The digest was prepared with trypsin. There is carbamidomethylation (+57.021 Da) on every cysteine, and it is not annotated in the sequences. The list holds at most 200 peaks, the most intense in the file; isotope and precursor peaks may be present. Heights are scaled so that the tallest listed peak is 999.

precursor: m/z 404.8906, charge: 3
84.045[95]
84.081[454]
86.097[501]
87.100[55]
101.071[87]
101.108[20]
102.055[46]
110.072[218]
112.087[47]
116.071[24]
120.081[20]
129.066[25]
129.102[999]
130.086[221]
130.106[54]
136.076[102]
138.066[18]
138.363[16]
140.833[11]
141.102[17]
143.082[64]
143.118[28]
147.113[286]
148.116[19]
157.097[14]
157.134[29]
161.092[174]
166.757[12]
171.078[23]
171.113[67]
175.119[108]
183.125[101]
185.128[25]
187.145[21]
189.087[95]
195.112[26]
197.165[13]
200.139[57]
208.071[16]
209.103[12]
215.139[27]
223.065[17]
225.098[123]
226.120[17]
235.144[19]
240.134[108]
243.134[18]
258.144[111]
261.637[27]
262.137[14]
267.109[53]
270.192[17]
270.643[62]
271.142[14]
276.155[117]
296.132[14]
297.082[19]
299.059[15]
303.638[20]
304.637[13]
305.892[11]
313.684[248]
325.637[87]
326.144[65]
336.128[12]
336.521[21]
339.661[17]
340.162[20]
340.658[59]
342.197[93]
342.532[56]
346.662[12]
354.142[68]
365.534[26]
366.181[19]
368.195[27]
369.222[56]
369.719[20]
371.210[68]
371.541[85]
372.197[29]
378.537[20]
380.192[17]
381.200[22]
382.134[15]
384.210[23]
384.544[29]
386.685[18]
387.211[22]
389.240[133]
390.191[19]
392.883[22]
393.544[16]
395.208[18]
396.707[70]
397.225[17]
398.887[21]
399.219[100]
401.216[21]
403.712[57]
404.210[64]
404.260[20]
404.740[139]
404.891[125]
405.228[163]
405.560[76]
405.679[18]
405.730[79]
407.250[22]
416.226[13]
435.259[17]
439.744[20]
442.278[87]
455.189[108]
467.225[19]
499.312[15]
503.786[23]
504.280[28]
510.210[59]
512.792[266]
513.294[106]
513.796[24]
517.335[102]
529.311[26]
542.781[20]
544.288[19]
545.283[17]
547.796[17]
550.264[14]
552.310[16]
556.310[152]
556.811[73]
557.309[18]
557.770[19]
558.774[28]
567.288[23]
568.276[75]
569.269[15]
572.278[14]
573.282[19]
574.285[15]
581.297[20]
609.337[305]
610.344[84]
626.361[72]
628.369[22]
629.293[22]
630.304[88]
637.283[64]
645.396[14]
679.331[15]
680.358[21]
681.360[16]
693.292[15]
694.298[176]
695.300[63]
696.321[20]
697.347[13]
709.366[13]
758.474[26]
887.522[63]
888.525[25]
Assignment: TSHEIQKIEK, 99%
PTMs: none
Chemical formula: C52H89N15O18
Theoretical neutral mass: 1211.6510 Da
Error: -0.8 ppm
Cleavages seen: 9 of 9
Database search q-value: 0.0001
Observed mass: 1211.650 Da
Fragment ions:
147.113 y1
276.155 y2
389.240 y3
517.335 y4
645.396 y5
758.474 y6
887.522 y7
512.792 y8++
342.197 y8+++
556.310 y9++
371.210 y9+++
189.087 b2
326.144 b3
455.189 b4
568.276 b5
696.321 b6
129.102 y1-H2O
130.086 y1-NH3
258.144 y2-H2O
628.369 y5-NH3
435.259 y7-H2O++
503.786 y8-H2O++
504.280 y8-NH3++
547.796 y9-NH3++
171.078 b2-H2O
550.264 b5-H2O
339.661 b6-H2O++
161.092 a2
398.887 prec-H2O+++
399.219 prec-NH3+++
404.891 prec+++
336.128 internal-SHE-H2O
354.142 internal-SHE
380.192 internal-HEI
467.225 internal-SHEI
84.045 Imm-E-H2O
84.081 Imm-K-NH3
86.097 Imm-L/I
101.071 Imm-Q
101.108 Imm-K
102.055 Imm-E
110.072 Imm-H
87.100 Imm-L/I 13C
130.106 y1-H2O 13C
148.116 y1 13C
342.532 y8+++ 13C
405.228 prec+++ 13C
405.560 prec+++ 13C2
513.294 y8++ 13C
513.796 y8++ 13C2
556.811 y9++ 13C
557.309 y9++ 13C2
888.525 y7 13C